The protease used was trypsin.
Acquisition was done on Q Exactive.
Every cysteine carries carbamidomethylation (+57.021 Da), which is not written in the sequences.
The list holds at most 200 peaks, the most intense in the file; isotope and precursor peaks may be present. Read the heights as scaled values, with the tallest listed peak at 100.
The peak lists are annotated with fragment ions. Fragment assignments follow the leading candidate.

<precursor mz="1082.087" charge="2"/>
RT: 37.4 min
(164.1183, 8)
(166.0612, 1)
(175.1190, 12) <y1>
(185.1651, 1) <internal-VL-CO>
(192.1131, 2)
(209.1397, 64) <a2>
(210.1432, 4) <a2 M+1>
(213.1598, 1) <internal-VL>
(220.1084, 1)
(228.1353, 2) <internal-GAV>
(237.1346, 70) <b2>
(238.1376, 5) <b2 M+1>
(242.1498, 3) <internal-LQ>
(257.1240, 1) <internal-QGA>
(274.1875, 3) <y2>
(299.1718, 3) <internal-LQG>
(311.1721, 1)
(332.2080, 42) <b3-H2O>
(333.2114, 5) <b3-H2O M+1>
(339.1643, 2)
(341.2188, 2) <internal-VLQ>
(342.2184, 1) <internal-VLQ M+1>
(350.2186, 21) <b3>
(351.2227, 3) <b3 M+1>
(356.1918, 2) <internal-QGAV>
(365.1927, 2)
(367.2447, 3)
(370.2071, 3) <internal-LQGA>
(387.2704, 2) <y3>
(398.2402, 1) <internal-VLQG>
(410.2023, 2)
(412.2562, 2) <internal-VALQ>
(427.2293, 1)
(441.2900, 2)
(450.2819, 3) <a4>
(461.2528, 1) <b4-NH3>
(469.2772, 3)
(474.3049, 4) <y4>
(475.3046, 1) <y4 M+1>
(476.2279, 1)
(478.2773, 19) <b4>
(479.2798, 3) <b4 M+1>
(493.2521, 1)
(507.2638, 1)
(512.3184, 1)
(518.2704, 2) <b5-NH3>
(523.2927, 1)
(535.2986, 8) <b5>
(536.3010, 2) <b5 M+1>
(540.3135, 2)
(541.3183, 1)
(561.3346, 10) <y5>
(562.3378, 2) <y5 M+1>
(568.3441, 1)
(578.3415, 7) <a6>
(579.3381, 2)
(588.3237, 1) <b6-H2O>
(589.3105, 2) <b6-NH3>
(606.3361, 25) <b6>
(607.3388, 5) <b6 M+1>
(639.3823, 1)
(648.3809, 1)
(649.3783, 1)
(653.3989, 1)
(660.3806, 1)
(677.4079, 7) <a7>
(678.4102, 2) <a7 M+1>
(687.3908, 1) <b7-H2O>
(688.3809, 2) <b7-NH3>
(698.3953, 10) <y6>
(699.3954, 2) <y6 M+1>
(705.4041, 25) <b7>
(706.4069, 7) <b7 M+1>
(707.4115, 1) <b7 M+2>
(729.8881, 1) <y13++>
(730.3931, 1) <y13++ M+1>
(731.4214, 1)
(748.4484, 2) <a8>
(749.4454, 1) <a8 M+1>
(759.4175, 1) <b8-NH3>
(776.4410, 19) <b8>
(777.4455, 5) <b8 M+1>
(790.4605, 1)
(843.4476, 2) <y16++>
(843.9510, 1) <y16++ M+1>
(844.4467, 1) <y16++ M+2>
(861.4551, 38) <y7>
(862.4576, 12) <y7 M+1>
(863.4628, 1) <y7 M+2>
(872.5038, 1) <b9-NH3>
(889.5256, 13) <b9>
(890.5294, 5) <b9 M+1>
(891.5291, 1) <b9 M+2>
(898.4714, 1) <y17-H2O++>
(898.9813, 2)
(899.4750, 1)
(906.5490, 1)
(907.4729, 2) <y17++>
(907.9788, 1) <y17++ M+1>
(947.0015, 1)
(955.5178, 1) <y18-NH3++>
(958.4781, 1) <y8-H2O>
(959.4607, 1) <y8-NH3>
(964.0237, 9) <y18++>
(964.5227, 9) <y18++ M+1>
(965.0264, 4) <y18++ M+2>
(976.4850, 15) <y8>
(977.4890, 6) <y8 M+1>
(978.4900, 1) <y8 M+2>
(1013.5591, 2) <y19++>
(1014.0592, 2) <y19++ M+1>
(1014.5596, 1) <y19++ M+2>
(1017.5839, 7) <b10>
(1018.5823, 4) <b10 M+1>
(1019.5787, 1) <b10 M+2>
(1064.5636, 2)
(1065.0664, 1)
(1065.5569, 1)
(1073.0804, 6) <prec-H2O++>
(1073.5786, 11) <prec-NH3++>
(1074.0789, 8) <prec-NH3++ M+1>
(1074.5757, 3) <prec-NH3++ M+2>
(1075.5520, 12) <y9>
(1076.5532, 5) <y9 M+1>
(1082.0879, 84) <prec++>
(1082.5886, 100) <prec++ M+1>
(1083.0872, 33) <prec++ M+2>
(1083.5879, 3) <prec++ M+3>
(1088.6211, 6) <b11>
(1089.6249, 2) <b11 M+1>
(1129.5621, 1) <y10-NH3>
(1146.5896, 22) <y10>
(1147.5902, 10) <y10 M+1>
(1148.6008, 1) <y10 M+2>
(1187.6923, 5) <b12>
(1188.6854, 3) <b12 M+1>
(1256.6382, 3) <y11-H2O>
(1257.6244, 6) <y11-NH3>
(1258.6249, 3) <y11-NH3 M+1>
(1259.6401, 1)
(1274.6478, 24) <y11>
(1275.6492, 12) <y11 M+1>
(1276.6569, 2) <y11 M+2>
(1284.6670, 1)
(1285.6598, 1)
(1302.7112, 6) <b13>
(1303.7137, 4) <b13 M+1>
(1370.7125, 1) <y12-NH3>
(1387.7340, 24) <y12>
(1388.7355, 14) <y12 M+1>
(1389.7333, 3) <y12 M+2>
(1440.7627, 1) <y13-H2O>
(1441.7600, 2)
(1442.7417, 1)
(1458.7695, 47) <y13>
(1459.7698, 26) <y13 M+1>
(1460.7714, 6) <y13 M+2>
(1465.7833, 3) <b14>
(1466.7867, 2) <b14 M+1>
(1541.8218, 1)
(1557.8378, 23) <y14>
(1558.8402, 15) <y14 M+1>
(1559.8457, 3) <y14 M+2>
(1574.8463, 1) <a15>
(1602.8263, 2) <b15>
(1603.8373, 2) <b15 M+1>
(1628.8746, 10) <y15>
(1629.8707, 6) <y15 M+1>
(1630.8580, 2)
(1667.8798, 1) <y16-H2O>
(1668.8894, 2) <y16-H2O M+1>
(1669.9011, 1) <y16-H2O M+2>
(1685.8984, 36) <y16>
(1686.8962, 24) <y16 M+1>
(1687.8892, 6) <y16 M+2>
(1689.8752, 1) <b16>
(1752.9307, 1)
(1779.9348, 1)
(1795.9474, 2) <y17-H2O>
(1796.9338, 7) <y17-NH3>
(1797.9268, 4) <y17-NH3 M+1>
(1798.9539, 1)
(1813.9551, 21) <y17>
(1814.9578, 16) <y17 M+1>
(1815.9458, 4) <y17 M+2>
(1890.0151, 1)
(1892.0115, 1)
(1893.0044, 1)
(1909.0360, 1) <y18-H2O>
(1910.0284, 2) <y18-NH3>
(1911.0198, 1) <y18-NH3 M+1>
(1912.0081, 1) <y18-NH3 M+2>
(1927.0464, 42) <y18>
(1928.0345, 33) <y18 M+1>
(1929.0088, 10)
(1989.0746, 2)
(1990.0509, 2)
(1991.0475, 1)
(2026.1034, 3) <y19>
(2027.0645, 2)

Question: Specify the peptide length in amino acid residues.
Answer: Peptide length = 20 residues.

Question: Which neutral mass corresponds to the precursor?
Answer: 2162.159 Da, from (m/z − 1.00728) × 2.

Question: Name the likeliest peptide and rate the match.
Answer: HVLQGAVALQAVDYHSSLVR - near certain